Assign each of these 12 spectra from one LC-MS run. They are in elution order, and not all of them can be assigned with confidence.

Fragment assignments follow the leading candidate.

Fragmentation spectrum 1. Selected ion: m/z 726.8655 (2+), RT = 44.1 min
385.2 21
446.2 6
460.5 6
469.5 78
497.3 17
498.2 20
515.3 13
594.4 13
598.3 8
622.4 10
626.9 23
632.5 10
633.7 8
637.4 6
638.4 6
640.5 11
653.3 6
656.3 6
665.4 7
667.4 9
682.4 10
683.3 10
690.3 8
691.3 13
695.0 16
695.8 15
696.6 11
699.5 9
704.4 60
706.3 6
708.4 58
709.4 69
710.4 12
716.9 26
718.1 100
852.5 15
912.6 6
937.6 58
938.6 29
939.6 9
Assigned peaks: y4 (446.2), y6 (632.5), y9 (937.6), y9²⁺ (469.5), b5 (515.3), b5-H2O (497.3), b5-NH3 (498.2), b6-H2O (594.4), y9 13C (938.6)
Top hit: QGTLDPHAGEIASR isolated at M+1 (confidence 30%)

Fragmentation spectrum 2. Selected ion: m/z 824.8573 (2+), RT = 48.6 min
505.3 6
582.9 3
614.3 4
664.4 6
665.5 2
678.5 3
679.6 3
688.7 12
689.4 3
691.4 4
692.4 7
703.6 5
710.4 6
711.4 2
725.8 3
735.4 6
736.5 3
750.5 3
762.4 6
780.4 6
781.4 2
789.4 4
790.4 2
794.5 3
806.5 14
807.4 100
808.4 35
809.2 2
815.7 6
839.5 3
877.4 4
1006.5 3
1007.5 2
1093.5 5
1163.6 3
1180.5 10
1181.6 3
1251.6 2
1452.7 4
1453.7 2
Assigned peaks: y4 (505.3), y5 (691.4), y6 (762.4), y7 (877.4), y8 (1006.5), y9 (1093.5), y10 (1180.5), y11 (1251.6), y13 (1452.7), y8 13C (1007.5), y10 13C (1181.6), y13 13C (1453.7)
Top hit: PVNSASSEDAWSENR (confidence 90%)

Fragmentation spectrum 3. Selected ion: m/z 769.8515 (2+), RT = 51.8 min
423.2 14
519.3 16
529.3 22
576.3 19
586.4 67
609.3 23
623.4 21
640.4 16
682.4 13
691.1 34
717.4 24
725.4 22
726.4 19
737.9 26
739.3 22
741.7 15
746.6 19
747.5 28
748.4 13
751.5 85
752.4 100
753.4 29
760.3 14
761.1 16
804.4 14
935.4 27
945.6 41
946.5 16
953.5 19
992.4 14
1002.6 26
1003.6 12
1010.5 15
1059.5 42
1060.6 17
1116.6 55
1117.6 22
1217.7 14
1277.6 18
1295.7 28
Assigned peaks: y5 (529.3), y6 (586.4), y7 (717.4), y9 (945.6), y10 (1002.6), y11 (1059.5), y12 (1116.6), y13 (1217.7), y13²⁺ (609.3), y14²⁺ (691.1), b4 (423.2), b10 (953.5), b11 (1010.5), b14 (1295.7), b6-H2O (519.3), b7-H2O (576.3), b9-H2O (804.4), b10-H2O (935.4), b11-H2O (992.4), b14-H2O (1277.6), precursor-H2O²⁺ (761.1), y9 13C (946.5), y10 13C (1003.6), y11 13C (1060.6), y12 13C (1117.6)
Top hit: GTYTGGGPMMGPSTPK (confidence 99%)

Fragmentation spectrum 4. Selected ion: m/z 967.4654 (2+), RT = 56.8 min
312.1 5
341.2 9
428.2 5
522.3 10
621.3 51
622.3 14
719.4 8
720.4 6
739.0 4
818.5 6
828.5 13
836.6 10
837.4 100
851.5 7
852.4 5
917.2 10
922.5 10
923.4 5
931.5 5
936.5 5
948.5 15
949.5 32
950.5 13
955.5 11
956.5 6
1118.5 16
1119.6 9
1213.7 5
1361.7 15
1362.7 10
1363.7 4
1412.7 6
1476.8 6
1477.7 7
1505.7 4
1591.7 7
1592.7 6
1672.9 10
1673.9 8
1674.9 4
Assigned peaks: y3 (341.2), y6 (720.4), y9 (1119.6), y12 (1362.7), y15 (1673.9), y15²⁺ (837.4), b11 (1213.7), b13 (1505.7), b14 (1592.7), y15-H2O²⁺ (828.5), b15-NH3 (1672.9), b15-H2O²⁺ (836.6), a9 (949.5), y12 13C (1363.7), y15 13C (1674.9)
Top hit: VC[Carbamidomethyl]PVDGSVYHVYQ[Deamidated]SPPK isolated at M+1 (confidence 55%); or VC[Carbamidomethyl]PVDGSVYHVYQSPPK isolated at M+2 (confidence 35%)
The extra dalton could be deamidation or an isotope peak.

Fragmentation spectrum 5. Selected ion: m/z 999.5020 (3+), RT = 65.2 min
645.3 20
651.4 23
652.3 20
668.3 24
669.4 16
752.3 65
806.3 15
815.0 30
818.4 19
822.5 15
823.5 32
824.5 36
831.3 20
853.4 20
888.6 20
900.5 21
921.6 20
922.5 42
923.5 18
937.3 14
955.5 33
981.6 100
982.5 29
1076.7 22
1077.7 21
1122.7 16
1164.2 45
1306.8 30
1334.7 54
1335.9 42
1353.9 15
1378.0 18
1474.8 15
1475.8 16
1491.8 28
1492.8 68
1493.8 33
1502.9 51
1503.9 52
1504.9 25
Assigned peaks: y6 (651.4), y8 (823.5), y9 (922.5), y11 (1122.7), y13 (1334.7), y15 (1502.9), b14 (1306.8), b16 (1492.8), b18²⁺ (831.3), b20²⁺ (937.3), b16-NH3 (1475.8), y7 or y15²⁺ (752.3), y9 13C (923.5), b16 13C (1493.8), y15 13C (1503.9)
Top hit: EKAPATAPAAQQAAGEPAPDTVVATFGDGQK isolated at M+2 (confidence 80%)

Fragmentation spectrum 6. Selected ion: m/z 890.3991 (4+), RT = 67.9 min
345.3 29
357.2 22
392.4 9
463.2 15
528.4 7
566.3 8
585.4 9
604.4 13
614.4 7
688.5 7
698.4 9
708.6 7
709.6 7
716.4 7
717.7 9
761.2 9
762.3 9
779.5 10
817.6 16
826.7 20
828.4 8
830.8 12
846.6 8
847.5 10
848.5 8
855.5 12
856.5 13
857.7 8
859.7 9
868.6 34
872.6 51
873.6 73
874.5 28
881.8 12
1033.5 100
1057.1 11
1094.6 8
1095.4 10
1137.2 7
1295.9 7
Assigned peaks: y5 (566.3), y7 (708.6), y8 (855.5), y22³⁺ (817.6), y30³⁺ (1094.6), b3 (392.4), b4 (463.2)
Top hit: YNNAPTTALYDC[Carbamidomethyl]RPYAGGNN[Deamidated]EVC[Carbamidomethyl]TFAAPQHGK (confidence 25%); or YNNAPTTALYDC[Carbamidomethyl]RPYAGGN[Deamidated]NEVC[Carbamidomethyl]TFAAPQHGK (confidence 25%); or YNNAPTTALYDC[Carbamidomethyl]RPYAGGNNEVC[Carbamidomethyl]TFAAPQHGK isolated at M+1 (confidence 10%); or YNNAPTTALYDC[Carbamidomethyl]RPYAGGNNEVC[Carbamidomethyl]TFAAPQ[Deamidated]HGK (confidence 5%)

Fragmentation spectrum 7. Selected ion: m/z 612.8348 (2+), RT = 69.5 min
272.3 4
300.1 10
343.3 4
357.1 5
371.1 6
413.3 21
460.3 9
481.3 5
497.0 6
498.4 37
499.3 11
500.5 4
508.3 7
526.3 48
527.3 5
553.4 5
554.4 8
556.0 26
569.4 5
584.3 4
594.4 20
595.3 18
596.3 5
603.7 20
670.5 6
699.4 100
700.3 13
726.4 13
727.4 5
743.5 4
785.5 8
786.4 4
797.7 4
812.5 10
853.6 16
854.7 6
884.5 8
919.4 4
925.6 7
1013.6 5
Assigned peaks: y4 (498.4), y6 (670.5), y7 (785.5), y8 (884.5), y9 (1013.6), y10²⁺ (556.0), b5 (554.4), b7 (726.4), y4-NH3 (481.3), b6-NH3 (594.4), a5 (526.3), precursor-H2O²⁺ (603.7), y4 13C (499.3), b7 13C (727.4), y7 13C (786.4)
Top hit: LPEVDGDPLIR isolated at M+1 (confidence 98%)

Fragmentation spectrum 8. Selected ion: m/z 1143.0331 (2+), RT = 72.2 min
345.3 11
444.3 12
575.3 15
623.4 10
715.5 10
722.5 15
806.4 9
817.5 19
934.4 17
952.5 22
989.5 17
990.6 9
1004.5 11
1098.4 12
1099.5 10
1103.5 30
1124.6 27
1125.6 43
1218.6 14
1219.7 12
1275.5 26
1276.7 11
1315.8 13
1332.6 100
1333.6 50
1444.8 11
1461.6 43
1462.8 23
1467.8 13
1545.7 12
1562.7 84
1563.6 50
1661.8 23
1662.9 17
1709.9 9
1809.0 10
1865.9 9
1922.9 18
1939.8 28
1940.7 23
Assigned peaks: y3 (345.3), y4 (444.3), y5 (575.3), y7 (817.5), y9 (989.5), y10 (1103.5), y11 (1218.6), y12 (1275.5), y13 (1332.6), y14 (1461.6), y15 (1562.7), y16 (1661.8), y17 (1809.0), y18 (1865.9), y20²⁺ (1004.5), b6 (623.4), b9 (952.5), b19 (1939.8), y15-NH3 (1545.7), b8-NH3 (806.4), b9-H2O (934.4), b19-NH3 (1922.9), y14-H2O²⁺ or b7 (722.5), y9 13C (990.6), y11 13C (1219.7), y13 13C (1333.6), y14 13C (1462.8), y15 13C (1563.6), y16 13C (1662.9), b19 13C (1940.7)
Top hit: IYAAGFVTEGGDNGDNQMVVAR isolated at M+1 (confidence 99%)

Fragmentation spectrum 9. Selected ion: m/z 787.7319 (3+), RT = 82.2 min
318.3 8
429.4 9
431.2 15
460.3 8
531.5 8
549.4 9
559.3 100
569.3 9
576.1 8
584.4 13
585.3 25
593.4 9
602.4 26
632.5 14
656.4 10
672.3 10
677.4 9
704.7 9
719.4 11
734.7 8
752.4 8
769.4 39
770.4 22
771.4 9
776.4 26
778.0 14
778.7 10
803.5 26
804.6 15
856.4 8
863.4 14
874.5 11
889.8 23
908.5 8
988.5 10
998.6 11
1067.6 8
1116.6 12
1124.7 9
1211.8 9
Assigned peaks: y5 (632.5), y7 (803.5), y8 (874.5), y11²⁺ (585.3), b4 (429.4), b5 (576.1), b6 (677.4), b8 (863.4), b11-H2O (1116.6), y7 13C (804.6)
Top hit: AEVEFTDASPSGPVVAGNPLFQK isolated at M+1 (confidence 90%)

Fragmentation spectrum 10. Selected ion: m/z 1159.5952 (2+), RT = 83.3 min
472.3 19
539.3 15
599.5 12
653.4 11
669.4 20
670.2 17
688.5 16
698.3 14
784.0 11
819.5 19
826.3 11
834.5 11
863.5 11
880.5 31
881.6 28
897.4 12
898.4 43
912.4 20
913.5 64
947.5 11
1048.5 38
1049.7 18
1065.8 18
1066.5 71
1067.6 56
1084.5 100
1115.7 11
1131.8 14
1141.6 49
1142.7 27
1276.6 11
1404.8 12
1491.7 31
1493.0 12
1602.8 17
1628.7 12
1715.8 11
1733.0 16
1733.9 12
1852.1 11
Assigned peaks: y7 (819.5), y8 (947.5), y9 (1048.5), y11 (1276.6), y12 (1404.8), y13 (1491.7), y15 (1733.0), b4 (472.3), b6 (698.3), b7 (826.3), b8 (913.5), y14-NH3 (1602.8), y15-NH3 (1715.8), y9 13C (1049.7), y15 13C (1733.9)
Top hit: TEQLLLQSQDLTQELQSQSK isolated at M+1 (confidence 80%); or TEQLLLQ[Deamidated]SQDLTQELQSQSK (confidence 10%)
The extra dalton could be deamidation or an isotope peak.

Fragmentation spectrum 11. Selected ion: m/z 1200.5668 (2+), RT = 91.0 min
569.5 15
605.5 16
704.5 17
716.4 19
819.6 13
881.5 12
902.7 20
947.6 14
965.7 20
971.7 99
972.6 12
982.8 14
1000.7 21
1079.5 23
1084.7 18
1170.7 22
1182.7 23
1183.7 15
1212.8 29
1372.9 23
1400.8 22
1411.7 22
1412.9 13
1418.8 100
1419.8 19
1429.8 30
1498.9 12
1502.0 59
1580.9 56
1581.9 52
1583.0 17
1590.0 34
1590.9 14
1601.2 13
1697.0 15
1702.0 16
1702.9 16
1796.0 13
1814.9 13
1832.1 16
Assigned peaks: y5 (569.5), y6 (716.4), y8 (902.7), y14 (1418.8), y16 (1590.0), b10 (1079.5), b15 (1498.9), y14-H2O (1400.8), b9-NH3 (965.7), b18-NH3 (1814.9), b18 or y18-H2O (1832.1), y14 13C (1419.8), y16 13C (1590.9)
Top hit: DGNTYFLGNPGSGFAGEFPTPVR (confidence 90%)

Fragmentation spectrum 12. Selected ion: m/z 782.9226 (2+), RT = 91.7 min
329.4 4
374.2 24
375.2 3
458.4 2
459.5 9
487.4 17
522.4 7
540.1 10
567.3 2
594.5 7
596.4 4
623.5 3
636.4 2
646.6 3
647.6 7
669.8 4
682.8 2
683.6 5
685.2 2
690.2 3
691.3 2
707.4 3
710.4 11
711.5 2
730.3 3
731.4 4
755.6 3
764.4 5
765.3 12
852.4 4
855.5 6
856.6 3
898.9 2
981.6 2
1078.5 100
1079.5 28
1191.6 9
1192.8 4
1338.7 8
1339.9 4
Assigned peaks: y4 (522.4), y5 (623.5), y6 (710.4), y8 (852.4), y9 (981.6), y10 (1078.5), y10²⁺ (540.1), y11 (1191.6), y11²⁺ (596.4), y12 (1338.7), y12²⁺ (669.8), b3 (374.2), b4 (487.4), b8 (855.5), y7-NH3 (764.4), a4 (459.5), y6 13C (711.5), b8 13C (856.6), y10 13C (1079.5), y12 13C (1339.9)
Top hit: ILFLPEAASTFAER (confidence 99%)

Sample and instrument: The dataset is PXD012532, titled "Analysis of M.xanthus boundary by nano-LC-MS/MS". The sample was prepared from Myxococcus xanthus DK 1622. Colony cells at interaction zone scraped from CTT agar, sonicated in PBS, reduced/alkylated, filter desalted, trypsin in-solution digest, ZipTip C18; nano-LC C18 (Reprosil) 120 min gradient, LTQ Orbitrap Velos Pro, DDA top10 CID. Sample conditions: strain: DK1622; material: colony cells from interaction zone; medium: CTT agar (1.5%); pairing: wild type with wild type (non-boundary); genotype: wild type. The sample was digested using trypsin. Setup: LTQ Orbitrap Velos, CID. Fragment masses are of low resolution, good to about 0.5 m/z.